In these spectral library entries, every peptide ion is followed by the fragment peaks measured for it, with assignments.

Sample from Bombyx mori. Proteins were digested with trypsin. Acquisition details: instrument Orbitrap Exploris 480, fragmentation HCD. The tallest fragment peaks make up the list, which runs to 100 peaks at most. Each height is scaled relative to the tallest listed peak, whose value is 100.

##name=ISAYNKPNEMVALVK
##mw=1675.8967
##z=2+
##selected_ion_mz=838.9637
173.130 (10.7) "a2+"
175.120 (18.3)
183.114 (26.4) "b2-H2O+"
185.129 (4.5) "internal AL"
185.166 (8.5) "internal LV-CO"
201.125 (18.5) "b2+"
207.114 (11.4) "internal AY-CO"
209.092 (8.5)
212.104 (6.0) "internal PN"
213.160 (4.7) "internal LV"
219.151 (9.4)
226.120 (24.1)
228.135 (4.3)
228.172 (4.7) "y2-H2O+"
235.109 (7.9) "internal AY"
243.147 (27.1) "internal NK"
244.171 (8.0) "a3+"
246.183 (39.1) "y2+"
247.145 (10.2)
249.161 (5.6)
253.120 (6.8)
254.152 (51.2) "b3-H2O+"
272.164 (16.5) "b3+"
278.116 (16.3) "internal YN"
283.142 (4.2)
322.140 (6.0) "internal SAY"
341.144 (12.3)
349.152 (5.8) "internal AYN"
359.267 (12.8) "y3+"
389.183 (8.9)
406.208 (5.6) "internal YNK"
407.231 (13.1) "a4+"
420.714 (11.2)
430.306 (24.5) "y4+"
435.227 (6.4) "b4+"
436.179 (8.1)
460.220 (4.4)
472.190 (16.1) "internal PNEM"
504.243 (5.0)
509.255 (4.6) "b9++"
509.757 (5.3) "b9++ isotope"
529.370 (5.0) "y5+"
532.245 (7.9) "b5-NH3+"
536.775 (5.0)
547.252 (4.5)
549.272 (9.0) "b5+"
560.775 (5.2)
564.828 (6.1) "y10++"
571.260 (14.4) "internal PNEMV"
574.777 (9.0) "b10++"
600.276 (4.6)
610.305 (6.2)
611.272 (5.1)
624.310 (8.4) "b11++"
642.297 (21.2) "internal PNEMVA"
660.315 (8.3)
677.369 (9.3) "b6+"
699.350 (4.7)
707.312 (4.2)
727.384 (5.1)
738.355 (5.4)
738.897 (4.8) "y13++"
739.403 (7.6) "y13++ isotope"
755.380 (18.4)
770.394 (6.9)
774.405 (4.4) "b7+"
782.407 (6.2) "y14++"
782.917 (8.0)
795.368 (4.9)
821.410 (13.8)
822.367 (8.4)
830.447 (12.9) "parent-NH3++"
854.443 (9.4)
883.466 (6.2)
884.438 (5.4)
903.494 (4.5) "y8+"
921.407 (4.4)
982.556 (6.5) "y9-H2O+"
983.521 (5.0) "y9-NH3+"
997.510 (5.6)
1000.558 (100.0) "y9+"
1017.510 (9.5) "b9+"
1018.495 (5.4)
1022.487 (4.5)
1023.520 (4.6)
1047.492 (5.2)
1111.543 (12.8)
1118.540 (5.3)
1128.653 (16.2) "y10+"
1148.552 (14.1) "b10+"
1182.556 (4.4)
1206.565 (5.1)
1231.596 (4.3)
1242.699 (16.0) "y11+"
1244.668 (4.2)
1301.620 (5.0) "b12-NH3+"
1318.649 (15.2) "b12+"
1405.748 (4.8) "y12+"
1431.748 (7.1) "b13+"
1433.785 (7.3)
//
How sure: 99%